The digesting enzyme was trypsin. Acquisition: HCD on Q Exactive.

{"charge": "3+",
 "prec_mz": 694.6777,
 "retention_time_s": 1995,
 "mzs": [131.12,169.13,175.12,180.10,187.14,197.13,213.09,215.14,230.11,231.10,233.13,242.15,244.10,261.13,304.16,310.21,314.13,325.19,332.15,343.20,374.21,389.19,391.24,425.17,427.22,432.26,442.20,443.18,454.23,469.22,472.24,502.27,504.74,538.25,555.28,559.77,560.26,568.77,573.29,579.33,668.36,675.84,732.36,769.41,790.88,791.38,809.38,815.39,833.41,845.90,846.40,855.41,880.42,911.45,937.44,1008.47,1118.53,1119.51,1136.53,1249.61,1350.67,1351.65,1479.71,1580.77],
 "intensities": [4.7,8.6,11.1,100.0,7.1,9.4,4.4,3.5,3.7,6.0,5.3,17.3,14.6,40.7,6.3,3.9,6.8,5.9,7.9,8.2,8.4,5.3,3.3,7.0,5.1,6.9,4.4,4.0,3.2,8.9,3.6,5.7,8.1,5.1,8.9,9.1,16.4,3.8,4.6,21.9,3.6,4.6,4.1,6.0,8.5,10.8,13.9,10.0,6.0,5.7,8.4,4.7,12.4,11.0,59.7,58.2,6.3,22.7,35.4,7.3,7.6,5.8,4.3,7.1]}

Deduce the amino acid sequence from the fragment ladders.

Converting the precursor at m/z 694.6777 (3+) to neutral mass gives 2081.011 Da.

y ladder, read from the C-terminal end, beginning with water plus a proton (19.018):
y1 175.12: +156.10 = R
y2 304.16: +129.04 = E
y3 432.26: +128.10 = K
y4 579.33: +147.07 = F
y6 809.38: +230.05 = maybe D + D
y7 880.42: +71.04 = A
y8 937.44: +57.02 = G
y9 1008.47: +71.03 = A
y10 1136.53: +128.06 = Q
y11 1249.61: +113.08 = L/I
y12 1350.67: +101.06 = T
y13 1479.71: +129.04 = E
y14 1580.77: +101.06 = T
From the last y ion to the whole peptide (MH+): 501.25 = a stretch of undetermined residues

b ladder (N-terminus first), start = proton (1.007):
b2 261.13: +260.12 = maybe L/I + M(+15.99), or P + Y; order not shown
b3 374.21: +113.08 = L/I
b4 502.27: +128.06 = Q
b6 732.36: +230.09 = maybe E + T, or M + V; order not shown
b7 833.41: +101.05 = T

Sequence with mass gaps: (260.12 Da)LQTETLQAGA(230.05 Da)FKER. L is written for L/I.

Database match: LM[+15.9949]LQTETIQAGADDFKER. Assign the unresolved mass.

The gap of 260.12 is LM[+15.9949], calculated 260.119.
The gap of 230.05 is DD, calculated 230.054.
Total: 2081.010 Da calculated, 2081.011 Da from the precursor.

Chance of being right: 99%
Fragment ions:
175.12  y1+
187.14  internal-TI-CO
197.13  b2-CH4SO+
213.09  internal-TE-H2O
215.14  internal-TI
230.11  internal-QT
231.10  internal-TE
233.13  a2+
242.15  internal-LQ
261.13  b2+
304.16  y2+
310.21  b3-CH4SO+
314.13  internal-TET-H2O
325.19  internal-LQT-H2O
332.15  internal-TET
343.20  internal-LQT
374.21  b3+
389.19  internal-M[+15.9949]LQ
432.26  y3+
469.22  y8++
502.27  b4+
504.74  y9++
559.77  y10-H2O++
560.26  y10-NH3++
568.77  y10++
579.33  y4+
675.84  y12++
732.36  b6+
769.41  b7-CH4SO+
790.88  y14++
791.38  y14++ isotope
809.38  y6+
815.39  b7-H2O+
833.41  b7+
845.90  y15-H2O++
846.40  y15-NH3++
880.42  y7+
911.45  y16++
937.44  y8+
1008.47  y9+
1118.53  y10-H2O+
1119.51  y10-NH3+
1136.53  y10+
1249.61  y11+
1350.67  y12+
1479.71  y13+
1580.77  y14+